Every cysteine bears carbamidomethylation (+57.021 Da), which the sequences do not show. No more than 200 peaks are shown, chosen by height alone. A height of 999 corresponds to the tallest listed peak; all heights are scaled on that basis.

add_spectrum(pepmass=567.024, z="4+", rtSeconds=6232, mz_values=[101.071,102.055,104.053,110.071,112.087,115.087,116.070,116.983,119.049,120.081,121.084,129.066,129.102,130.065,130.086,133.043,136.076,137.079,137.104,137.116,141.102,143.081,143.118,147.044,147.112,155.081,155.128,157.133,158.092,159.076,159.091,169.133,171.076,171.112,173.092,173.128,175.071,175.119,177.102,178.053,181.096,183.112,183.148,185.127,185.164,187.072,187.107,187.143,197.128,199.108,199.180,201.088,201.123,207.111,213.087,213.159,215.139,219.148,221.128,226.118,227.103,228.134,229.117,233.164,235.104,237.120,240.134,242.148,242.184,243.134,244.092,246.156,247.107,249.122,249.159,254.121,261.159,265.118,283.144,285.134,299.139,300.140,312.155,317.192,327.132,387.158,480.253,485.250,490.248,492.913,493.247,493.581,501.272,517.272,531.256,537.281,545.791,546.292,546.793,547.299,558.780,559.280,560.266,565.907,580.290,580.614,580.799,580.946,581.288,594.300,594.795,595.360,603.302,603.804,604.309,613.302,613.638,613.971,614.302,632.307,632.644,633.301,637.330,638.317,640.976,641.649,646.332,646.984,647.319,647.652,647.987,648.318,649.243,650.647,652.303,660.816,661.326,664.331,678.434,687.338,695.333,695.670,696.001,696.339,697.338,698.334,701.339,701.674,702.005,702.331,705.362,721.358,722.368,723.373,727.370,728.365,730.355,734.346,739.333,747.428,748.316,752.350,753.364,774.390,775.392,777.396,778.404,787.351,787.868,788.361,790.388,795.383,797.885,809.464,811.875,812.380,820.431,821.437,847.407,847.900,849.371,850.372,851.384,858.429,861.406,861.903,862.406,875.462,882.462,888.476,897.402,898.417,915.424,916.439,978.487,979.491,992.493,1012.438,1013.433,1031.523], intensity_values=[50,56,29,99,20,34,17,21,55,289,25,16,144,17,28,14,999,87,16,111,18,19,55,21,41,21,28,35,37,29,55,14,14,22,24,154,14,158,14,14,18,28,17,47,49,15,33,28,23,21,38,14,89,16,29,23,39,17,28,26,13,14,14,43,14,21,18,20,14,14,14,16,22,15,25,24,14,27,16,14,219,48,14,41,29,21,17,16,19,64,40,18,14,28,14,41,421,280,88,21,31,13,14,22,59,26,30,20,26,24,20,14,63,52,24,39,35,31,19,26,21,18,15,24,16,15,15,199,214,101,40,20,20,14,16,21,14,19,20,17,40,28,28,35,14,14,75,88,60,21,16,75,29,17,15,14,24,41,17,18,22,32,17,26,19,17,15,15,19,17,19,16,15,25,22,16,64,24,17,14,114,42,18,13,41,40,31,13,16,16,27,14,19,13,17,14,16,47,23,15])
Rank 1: YYTVFDRDN[Deamidated]NRVGFAEAAR
Confidence: very likely
Modifications: deamidation on N9 | Formula: C100H145N29O32 | Theoretical neutral mass: 2264.0610 Da | Share of listed intensity explained: 59% | Bonds covered: 14 of 18 | Taxon: Homo sapiens | Order taken from the database: V4-F5, N10-R11, G13-F14, A15-E16
What each peak is: imm Y 136.076, y10++ 545.791, imm F 120.081, y10++ 13C 546.292, a2+ 299.139, y17+++ 13C 647.319, y17+++ 646.984, y1+ 175.119, internal TV-CO 173.128, y17+++ 13C2 647.652, internal TV 201.123, y18+++ 13C 701.674, y10++ 13C2 546.793, imm Y 13C 137.079, y18+++ 701.339, y7+ 721.358, y8+ 820.431, y13+++ 492.913, y11++ 603.302, y18+++ 13C2 702.005, imm E 102.055, y11++ 13C 603.804, a2+ 13C 300.140, y10-NH3++ 537.281, y15-NH3++ 861.406, y3+ 317.192, y13+++ 13C 493.247, y17+++ 13C3 647.987, y15-NH3++ 13C 861.903, y16+++ 613.302, y1-NH3+ 158.092, y16+++ 13C 613.638, internal AA-CO 115.087, y15-NH3++ 13C2 862.406, y16+++ 13C2 613.971, b2+ 327.132, y7+ 13C 722.368, internal TV-H2O 183.112, y5+ 517.272, internal YT 265.118, imm F 13C 121.084, y13-NH3++ 730.355, y8+ 13C 821.437, y11++ 13C2 604.309, internal AE-CO 173.092, y11-H2O++ 594.300, internal YT-H2O 247.107, y10++ 13C3 547.299, y12++ 660.816, imm R-NH3 112.087, internal AA 143.081, y14-NH3++ 787.868, y16+++ 13C3 614.302, y13+++ 13C2 493.581, y9-NH3++ 480.253, y7+ 13C2 723.373, y2+ 246.156, y12-NH3++ 652.303, internal N[Deamidated]NRV 485.250, y6-H2O+ 646.332, internal AE 201.088, y14+++ 531.256

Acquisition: Material from Homo sapiens was analysed. Experimental condition: material: breast tumour tissue (FFPE) spiked with super-SILAC mix. The proteins underwent trypsin digestion. The spectra were recorded with HCD fragmentation.